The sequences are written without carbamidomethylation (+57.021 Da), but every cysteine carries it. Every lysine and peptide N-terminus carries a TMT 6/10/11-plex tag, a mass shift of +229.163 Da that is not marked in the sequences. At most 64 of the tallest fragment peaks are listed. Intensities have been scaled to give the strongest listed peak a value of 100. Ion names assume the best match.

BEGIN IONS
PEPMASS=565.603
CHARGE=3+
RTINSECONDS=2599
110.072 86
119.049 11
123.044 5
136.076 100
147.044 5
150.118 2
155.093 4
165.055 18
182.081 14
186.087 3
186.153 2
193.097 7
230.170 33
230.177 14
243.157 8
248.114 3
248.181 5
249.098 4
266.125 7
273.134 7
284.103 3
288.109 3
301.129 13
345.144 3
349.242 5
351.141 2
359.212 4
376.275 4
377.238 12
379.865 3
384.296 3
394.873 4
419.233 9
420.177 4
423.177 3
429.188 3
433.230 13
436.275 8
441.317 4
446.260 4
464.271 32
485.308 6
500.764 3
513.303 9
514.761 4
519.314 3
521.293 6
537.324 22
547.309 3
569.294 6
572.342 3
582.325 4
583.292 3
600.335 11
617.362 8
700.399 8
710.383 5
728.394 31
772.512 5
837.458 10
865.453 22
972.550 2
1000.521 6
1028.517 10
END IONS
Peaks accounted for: 182.081 y1+ +Y, 345.144 y2+ +Y, 513.303 b2+ +PW, 600.335 b3+ +S, 728.394 b4+ +Q, 865.453 b5+ +H, 433.230 b5++, 1028.517 b6+ +Y, 514.761 b6++, 583.292 b7++ +H, 582.325 b3-H2O+, 710.383 b4-H2O+, 485.308 a2+, 572.342 a3+, 700.399 a4+, 837.458 a5+, 1000.521 a6+, 186.087 int(QG), 266.125 int(QH), 273.134 int(HY-CO), 301.129 int(HY), 429.188 int(QHY), 110.072 Imm-H, 136.076 Imm-Y, 230.170 tag ion
Leading candidate: PWSQHYHQGYY (secure)
Modified residues: only the fixed ones
Elemental formula: C78[13C]4H104N19[15N]O20
Matched intensity: 62%
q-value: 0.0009
Protein match: Heterogeneous nuclear ribonucleoprotein U (HNRNPU, Q00839)
Residues: 815-825
Species: Homo sapiens
Order taken from the database: P1-W2, Q8-G9

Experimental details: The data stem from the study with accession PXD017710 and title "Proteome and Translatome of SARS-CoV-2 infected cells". Species of origin: Homo sapiens. Recorded for this sample: run type: fraction series; material: cells; fraction: 5. The peptides come from proteins digested with trypsin. Instrument used: Q Exactive HF. Fragmentation used: HCD.